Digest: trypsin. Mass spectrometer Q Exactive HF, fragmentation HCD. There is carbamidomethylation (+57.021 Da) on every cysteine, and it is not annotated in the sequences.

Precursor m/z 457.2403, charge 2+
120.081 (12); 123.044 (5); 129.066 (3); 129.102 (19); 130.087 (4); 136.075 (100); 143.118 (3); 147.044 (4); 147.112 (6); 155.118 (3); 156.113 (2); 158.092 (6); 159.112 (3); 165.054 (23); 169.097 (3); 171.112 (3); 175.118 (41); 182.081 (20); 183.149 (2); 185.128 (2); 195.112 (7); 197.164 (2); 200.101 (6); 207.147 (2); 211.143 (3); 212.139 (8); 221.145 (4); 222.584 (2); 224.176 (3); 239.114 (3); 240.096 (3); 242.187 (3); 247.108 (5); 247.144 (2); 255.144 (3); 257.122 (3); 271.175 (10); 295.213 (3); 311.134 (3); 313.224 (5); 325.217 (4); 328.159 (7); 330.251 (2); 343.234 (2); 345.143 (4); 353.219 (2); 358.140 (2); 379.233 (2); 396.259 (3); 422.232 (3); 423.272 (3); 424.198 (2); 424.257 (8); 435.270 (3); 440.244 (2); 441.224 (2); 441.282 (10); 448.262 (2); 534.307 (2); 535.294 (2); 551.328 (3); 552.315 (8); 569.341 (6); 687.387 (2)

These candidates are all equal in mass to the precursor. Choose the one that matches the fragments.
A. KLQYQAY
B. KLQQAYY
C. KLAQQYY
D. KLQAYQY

C, KLAQQYY.

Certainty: 98%
Interpreted peaks:
  136.075 Y immonium
  182.081 y1
  185.128 int(LA)
  200.101 int(AQ)
  212.139 b4-H2O^2
  221.145 b4^2
  224.176 b2-H2O
  242.187 b2
  295.213 b3-H2O
  313.224 b3
  345.143 y2
  423.272 b4-H2O
  424.257 b4-NH3
  441.282 b4
  551.328 b5-H2O
  552.315 b5-NH3
  569.341 b5